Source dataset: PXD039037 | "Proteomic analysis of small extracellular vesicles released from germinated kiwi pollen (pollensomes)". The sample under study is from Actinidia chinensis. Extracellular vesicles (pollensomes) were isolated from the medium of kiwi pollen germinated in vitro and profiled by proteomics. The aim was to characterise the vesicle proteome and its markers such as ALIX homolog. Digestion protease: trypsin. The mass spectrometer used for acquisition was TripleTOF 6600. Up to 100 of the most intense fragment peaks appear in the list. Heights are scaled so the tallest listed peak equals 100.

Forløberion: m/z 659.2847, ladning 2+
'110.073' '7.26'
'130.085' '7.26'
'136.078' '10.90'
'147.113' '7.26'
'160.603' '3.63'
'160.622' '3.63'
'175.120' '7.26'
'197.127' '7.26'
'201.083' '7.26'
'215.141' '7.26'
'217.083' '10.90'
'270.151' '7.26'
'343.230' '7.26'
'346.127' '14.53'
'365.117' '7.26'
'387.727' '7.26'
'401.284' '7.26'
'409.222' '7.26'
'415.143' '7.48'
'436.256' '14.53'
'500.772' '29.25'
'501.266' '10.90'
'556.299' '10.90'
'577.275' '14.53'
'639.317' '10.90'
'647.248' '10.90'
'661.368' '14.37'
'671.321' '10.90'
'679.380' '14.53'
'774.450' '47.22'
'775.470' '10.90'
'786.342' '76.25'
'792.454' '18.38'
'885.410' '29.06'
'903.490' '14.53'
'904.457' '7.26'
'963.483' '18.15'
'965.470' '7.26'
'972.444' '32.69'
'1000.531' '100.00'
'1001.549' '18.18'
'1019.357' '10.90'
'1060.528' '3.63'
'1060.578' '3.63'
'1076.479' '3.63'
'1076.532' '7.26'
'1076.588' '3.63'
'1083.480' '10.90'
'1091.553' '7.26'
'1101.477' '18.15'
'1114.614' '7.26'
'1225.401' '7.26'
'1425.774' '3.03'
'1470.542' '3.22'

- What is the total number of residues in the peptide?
  Length: 11 residues.

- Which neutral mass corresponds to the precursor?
  The value is 1316.555 Da, the product of (m/z − 1.00728) and 2.

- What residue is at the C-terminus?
  Arginine, symbol R.

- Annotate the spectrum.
  175.120 [y1], 217.083 [b2], 346.127 [b3], 409.222 [y3], 415.143 [b4-18], 556.299 [y4], 647.248 [b6], 671.321 [y5], 786.342 [y6], 885.410 [y7], 972.444 [y8], 1083.480 [y9-18], 1101.477 [y9]

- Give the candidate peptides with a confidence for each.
  TDESVDDFSFR 99%

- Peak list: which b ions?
  b2, b3 and b6.

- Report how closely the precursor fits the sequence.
  Error in ppm: +2.1 (calculated m/z 659.2833).